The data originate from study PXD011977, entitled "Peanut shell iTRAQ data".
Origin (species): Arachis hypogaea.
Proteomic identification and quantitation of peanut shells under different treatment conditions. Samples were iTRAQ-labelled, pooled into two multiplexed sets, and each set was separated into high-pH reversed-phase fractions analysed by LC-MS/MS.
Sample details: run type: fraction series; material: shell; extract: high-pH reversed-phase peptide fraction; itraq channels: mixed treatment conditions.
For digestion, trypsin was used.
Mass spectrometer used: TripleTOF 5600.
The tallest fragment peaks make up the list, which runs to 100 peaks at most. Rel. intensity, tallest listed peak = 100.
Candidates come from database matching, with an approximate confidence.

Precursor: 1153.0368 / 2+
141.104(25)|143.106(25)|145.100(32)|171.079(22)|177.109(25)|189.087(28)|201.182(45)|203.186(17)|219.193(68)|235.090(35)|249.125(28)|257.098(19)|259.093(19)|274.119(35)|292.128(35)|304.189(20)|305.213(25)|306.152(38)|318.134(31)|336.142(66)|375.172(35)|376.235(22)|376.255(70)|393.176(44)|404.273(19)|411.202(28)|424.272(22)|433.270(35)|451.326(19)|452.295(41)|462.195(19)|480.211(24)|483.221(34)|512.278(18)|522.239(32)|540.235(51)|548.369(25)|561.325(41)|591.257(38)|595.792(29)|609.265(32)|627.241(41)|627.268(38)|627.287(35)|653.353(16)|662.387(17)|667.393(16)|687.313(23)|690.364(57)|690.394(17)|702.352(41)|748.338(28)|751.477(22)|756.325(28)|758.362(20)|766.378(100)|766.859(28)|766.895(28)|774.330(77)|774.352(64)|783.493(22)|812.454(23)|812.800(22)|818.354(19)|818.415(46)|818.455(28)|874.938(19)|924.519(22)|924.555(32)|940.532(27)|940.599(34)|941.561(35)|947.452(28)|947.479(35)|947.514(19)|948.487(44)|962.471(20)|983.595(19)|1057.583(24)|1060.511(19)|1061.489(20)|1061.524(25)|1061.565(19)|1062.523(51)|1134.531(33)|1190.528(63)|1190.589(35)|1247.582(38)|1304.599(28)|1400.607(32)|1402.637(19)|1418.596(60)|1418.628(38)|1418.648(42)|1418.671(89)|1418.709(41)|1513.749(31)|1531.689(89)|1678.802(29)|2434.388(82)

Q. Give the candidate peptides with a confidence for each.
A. (+304.21)-AGQEQENEGGNIFSGFTSE
Reliability: 99%

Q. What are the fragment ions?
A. y_2 +SE 235.090, y_3 +T 336.142, y_5 +GF 540.235, y_6 +S 627.268, y_7 +F 774.330, b_1 +(+304.21)-A 376.255, b_2 +G 433.270, b_3 +Q 561.325, b_4 +E 690.364, b_5 +Q 818.415, b_6 +E 947.479, b_7 +N 1061.524, b_9 +EG 1247.582, b_10 +G 1304.599, b_11 +N 1418.648, b_13 +IF 1678.802, y_3-H2O 318.134, y_7-H2O 756.325, b_11-H2O 1400.607, internal-FSG-H2O 274.119, internal-FSG 292.128, internal-SGFT 393.176, intact tag 305.213

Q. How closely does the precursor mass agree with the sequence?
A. Taking 1153.0297 as the calculated m/z, the error equals +6.1 ppm.